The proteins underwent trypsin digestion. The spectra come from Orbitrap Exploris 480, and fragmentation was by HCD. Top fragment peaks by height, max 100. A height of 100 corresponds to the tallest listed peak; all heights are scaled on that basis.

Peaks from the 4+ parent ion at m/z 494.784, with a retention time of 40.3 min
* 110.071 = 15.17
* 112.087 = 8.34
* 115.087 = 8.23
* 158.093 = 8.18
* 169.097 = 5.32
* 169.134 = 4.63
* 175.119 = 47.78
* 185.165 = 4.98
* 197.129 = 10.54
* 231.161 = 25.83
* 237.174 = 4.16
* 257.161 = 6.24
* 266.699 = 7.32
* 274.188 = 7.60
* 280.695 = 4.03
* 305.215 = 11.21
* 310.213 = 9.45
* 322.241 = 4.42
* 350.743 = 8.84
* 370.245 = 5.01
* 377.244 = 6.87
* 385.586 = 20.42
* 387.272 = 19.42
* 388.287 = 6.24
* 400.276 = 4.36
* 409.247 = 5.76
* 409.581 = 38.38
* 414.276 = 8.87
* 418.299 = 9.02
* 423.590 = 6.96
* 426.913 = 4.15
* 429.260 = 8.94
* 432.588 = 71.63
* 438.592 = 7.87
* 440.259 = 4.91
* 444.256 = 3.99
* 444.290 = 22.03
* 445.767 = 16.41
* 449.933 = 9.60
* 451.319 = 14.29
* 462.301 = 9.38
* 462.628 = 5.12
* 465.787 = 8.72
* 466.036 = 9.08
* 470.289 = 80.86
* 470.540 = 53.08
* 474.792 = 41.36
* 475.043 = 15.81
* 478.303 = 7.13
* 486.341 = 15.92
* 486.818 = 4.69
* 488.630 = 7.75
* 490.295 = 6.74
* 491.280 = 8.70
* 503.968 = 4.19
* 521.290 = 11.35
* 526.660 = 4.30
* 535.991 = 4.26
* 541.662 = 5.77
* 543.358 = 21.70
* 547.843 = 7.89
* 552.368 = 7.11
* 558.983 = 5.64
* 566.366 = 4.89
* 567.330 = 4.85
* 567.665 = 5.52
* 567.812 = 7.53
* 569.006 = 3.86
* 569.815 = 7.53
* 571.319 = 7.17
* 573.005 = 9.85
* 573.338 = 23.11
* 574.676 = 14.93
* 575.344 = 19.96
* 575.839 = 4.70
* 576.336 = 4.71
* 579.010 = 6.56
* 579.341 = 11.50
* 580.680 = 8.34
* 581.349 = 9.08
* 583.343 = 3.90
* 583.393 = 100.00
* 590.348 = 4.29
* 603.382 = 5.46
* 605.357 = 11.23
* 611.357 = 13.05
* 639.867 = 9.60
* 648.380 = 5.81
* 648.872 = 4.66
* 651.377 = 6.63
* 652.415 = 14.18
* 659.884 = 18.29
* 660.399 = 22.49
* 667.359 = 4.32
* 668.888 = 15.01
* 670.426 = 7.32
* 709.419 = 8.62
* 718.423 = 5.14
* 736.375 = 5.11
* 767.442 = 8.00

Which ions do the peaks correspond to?
y1+ +R = 175.119 | y2+ +V = 274.188 | y3+ +I = 387.272 | y4+ +V = 486.341 | y5+ +P = 583.393 | b1++ +(+304.21)-R = 231.161 | b2++ +V = 280.695 | b5++ +PAV = 414.276 | b6++ +Q = 478.303 | b8+++ +RD = 409.581 | y1-NH3+ = 158.093 | y2-NH3+ = 257.161 | y3-NH3+ = 370.245 | y5-NH3+ = 566.366 | y6-H3PO4+ = 652.415 | y7-H3PO4+ = 767.442 | y10-H3PO4++ = 575.839 | y11-H3PO4++ = 611.357 | y12-H3PO4++ = 659.884 | y13-H3PO4++ = 709.419 | b2-NH3+ = 543.358 | b7-NH3++ = 547.843 | b8-NH3++ = 605.357 | b9-H3PO4++ = 648.380 | precursor-H3PO4++++ = 470.289 | int PVI = 310.213 | immonium R-NH3 = 112.087 | whole tag = 305.215 | precursor-H3PO4++++ isotope = 470.540 | y10-H3PO4++ isotope = 576.336

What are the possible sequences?
1) (+304.21)-RVPAVQRDS(+79.97)PVIVR [0.99]

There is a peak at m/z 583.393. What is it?
mz=583.393; ion=y5+; description=the last 5 residues (PVIVR), charge 1+